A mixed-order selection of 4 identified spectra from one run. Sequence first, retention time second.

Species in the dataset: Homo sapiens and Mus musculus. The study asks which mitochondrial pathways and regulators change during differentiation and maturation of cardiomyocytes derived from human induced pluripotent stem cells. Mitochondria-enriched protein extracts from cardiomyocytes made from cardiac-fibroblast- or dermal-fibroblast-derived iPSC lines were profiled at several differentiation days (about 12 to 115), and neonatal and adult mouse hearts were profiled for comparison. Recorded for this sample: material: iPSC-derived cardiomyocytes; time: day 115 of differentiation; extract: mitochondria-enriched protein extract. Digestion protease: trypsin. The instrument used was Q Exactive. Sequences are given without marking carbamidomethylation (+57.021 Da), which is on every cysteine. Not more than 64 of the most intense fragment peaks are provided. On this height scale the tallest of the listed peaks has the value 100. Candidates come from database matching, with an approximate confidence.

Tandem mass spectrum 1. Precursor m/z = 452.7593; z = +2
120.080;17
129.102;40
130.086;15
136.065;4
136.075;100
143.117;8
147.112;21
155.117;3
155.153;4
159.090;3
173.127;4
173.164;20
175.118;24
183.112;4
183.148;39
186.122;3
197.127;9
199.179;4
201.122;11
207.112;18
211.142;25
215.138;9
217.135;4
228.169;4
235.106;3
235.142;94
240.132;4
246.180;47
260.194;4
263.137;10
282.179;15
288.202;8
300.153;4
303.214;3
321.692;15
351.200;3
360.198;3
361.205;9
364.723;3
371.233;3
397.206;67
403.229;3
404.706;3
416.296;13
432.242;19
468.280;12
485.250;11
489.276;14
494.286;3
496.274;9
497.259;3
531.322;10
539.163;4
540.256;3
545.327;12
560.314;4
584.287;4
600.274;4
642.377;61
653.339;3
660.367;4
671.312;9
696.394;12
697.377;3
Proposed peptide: YVPLADVK, probability 99%
Interpreted peaks:
120.080;17 "none"
129.102;40 "y1-H2O"
130.086;15 "y1-NH3"
136.065;4 "none"
136.075;100 "imm. Y"
143.117;8 "none"
147.112;21 "y1"
155.117;3 "none"
155.153;4 "none"
159.090;3 "none"
173.127;4 "none"
173.164;20 "none"
175.118;24 "none"
183.112;4 "none"
183.148;39 "internal-PL-CO"
186.122;3 "none"
197.127;9 "internal-VP"
199.179;4 "none"
201.122;11 "none"
207.112;18 "none"
211.142;25 "internal-PL"
215.138;9 "none"
217.135;4 "none"
228.169;4 "y2-H2O"
235.106;3 "none"
235.142;94 "a2"
240.132;4 "none"
246.180;47 "y2"
260.194;4 "none"
263.137;10 "b2"
282.179;15 "internal-PLA"
288.202;8 "none"
300.153;4 "internal-LAD"
303.214;3 "none"
321.692;15 "y6 2+"
351.200;3 "none"
360.198;3 "none"
361.205;9 "y3"
364.723;3 "none"
371.233;3 "none"
397.206;67 "internal-PLAD"
403.229;3 "none"
404.706;3 "none"
416.296;13 "none"
432.242;19 "y4"
468.280;12 "none"
485.250;11 "none"
489.276;14 "none"
494.286;3 "none"
496.274;9 "internal-PLADV"
497.259;3 "none"
531.322;10 "none"
539.163;4 "none"
540.256;3 "none"
545.327;12 "y5"
560.314;4 "none"
584.287;4 "none"
600.274;4 "none"
642.377;61 "y6"
653.339;3 "none"
660.367;4 "none"
671.312;9 "none"
696.394;12 "none"
697.377;3 "none"
RT (min): 84.4

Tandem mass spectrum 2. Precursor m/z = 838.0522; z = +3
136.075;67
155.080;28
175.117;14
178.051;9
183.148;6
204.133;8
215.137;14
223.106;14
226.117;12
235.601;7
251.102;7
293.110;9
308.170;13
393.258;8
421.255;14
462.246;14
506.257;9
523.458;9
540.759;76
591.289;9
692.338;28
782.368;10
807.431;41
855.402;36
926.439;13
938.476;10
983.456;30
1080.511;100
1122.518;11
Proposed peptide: VAHIVTGEMDSYEPGAYTEGVMR, probability 99%
Interpreted peaks:
136.075;67 "imm. Y"
155.080;28 "internal-PG"
175.117;14 "y1"
178.051;9 "none"
183.148;6 "none"
204.133;8 "none"
215.137;14 "none"
223.106;14 "internal-SY-CO"
226.117;12 "internal-PGA"
235.601;7 "none"
251.102;7 "internal-SY"
293.110;9 "internal-YE"
308.170;13 "b3"
393.258;8 "a4"
421.255;14 "b4"
462.246;14 "y4"
506.257;9 "none"
523.458;9 "none"
540.759;76 "y10 2+"
591.289;9 "y5"
692.338;28 "y6"
782.368;10 "none"
807.431;41 "b8"
855.402;36 "y7"
926.439;13 "y8"
938.476;10 "b9"
983.456;30 "y9"
1080.511;100 "y10"
1122.518;11 "b11-H2O"
RT (min): 144.6

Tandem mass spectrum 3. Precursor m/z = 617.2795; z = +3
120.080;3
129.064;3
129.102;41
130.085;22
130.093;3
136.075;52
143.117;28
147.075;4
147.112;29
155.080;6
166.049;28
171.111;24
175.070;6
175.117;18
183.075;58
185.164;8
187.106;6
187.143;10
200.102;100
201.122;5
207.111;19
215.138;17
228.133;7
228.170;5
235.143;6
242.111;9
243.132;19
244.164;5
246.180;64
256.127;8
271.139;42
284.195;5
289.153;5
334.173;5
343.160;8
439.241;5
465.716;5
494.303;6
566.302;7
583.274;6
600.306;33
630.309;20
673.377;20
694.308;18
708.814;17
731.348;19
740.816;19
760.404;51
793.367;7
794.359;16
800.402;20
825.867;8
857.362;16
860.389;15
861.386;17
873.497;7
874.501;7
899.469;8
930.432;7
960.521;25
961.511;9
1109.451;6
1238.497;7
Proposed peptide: AQAVLEEDHYGM[+15.9949]EDVK, probability 99%
Interpreted peaks:
120.080;3 "none"
129.064;3 "none"
129.102;41 "y1-H2O"
130.085;22 "y1-NH3"
130.093;3 "none"
136.075;52 "imm. Y"
143.117;28 "internal-AV-CO"
147.075;4 "none"
147.112;29 "y1"
155.080;6 "none"
166.049;28 "none"
171.111;24 "internal-AV"
175.070;6 "none"
175.117;18 "none"
183.075;58 "b2-NH3"
185.164;8 "none"
187.106;6 "none"
187.143;10 "none"
200.102;100 "b2"
201.122;5 "none"
207.111;19 "none"
215.138;17 "internal-LE-CO"
228.133;7 "none"
228.170;5 "y2-H2O"
235.143;6 "none"
242.111;9 "none"
243.132;19 "internal-LE"
244.164;5 "none"
246.180;64 "y2"
256.127;8 "none"
271.139;42 "b3"
284.195;5 "internal-AVL"
289.153;5 "none"
334.173;5 "none"
343.160;8 "none"
439.241;5 "none"
465.716;5 "none"
494.303;6 "none"
566.302;7 "none"
583.274;6 "none"
600.306;33 "none"
630.309;20 "y6-CH4SO"
673.377;20 "none"
694.308;18 "y6"
708.814;17 "y12-CH4SO 2+"
731.348;19 "none"
740.816;19 "y12 2+"
760.404;51 "none"
793.367;7 "y7-CH4SO"
794.359;16 "none"
800.402;20 "none"
825.867;8 "y14 2+"
857.362;16 "y7"
860.389;15 "none"
861.386;17 "none"
873.497;7 "none"
874.501;7 "none"
899.469;8 "none"
930.432;7 "y8-CH4SO"
960.521;25 "none"
961.511;9 "none"
1109.451;6 "y9"
1238.497;7 "y10"
RT (min): 77.0

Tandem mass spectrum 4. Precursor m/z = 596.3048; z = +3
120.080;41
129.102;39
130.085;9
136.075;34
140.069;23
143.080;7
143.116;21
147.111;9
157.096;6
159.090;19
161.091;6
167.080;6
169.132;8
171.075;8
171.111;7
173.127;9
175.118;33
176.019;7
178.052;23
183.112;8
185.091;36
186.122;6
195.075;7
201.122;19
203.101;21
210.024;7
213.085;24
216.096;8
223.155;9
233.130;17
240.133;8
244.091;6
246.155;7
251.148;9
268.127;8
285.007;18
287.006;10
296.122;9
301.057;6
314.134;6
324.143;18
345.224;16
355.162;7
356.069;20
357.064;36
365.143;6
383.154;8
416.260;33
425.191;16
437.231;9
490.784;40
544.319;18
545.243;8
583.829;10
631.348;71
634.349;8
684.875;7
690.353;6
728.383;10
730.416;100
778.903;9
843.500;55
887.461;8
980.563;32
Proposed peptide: ETTSTTWHIVSQAVAR, probability 99%
Interpreted peaks:
120.080;41 "none"
129.102;39 "none"
130.085;9 "none"
136.075;34 "none"
140.069;23 "none"
143.080;7 "none"
143.116;21 "internal-AV-CO"
147.111;9 "none"
157.096;6 "none"
159.090;19 "imm. W"
161.091;6 "none"
167.080;6 "none"
169.132;8 "none"
171.075;8 "none"
171.111;7 "internal-AV"
173.127;9 "none"
175.118;33 "y1"
176.019;7 "none"
178.052;23 "none"
183.112;8 "none"
185.091;36 "none"
186.122;6 "none"
195.075;7 "none"
201.122;19 "none"
203.101;21 "a2"
210.024;7 "none"
213.085;24 "b2-H2O"
216.096;8 "internal-SQ"
223.155;9 "internal-HI-CO"
233.130;17 "none"
240.133;8 "none"
244.091;6 "none"
246.155;7 "y2"
251.148;9 "internal-HI"
268.127;8 "none"
285.007;18 "none"
287.006;10 "none"
296.122;9 "none"
301.057;6 "none"
314.134;6 "b3-H2O"
324.143;18 "internal-WH"
345.224;16 "y3"
355.162;7 "none"
356.069;20 "none"
357.064;36 "none"
365.143;6 "none"
383.154;8 "none"
416.260;33 "y4"
425.191;16 "internal-TWH"
437.231;9 "internal-WHI"
490.784;40 "y9 2+"
544.319;18 "y5"
545.243;8 "none"
583.829;10 "y10 2+"
631.348;71 "y6"
634.349;8 "y11 2+"
684.875;7 "y12 2+"
690.353;6 "none"
728.383;10 "y13 2+"
730.416;100 "y7"
778.903;9 "y14 2+"
843.500;55 "y8"
887.461;8 "none"
980.563;32 "y9"
RT (min): 121.8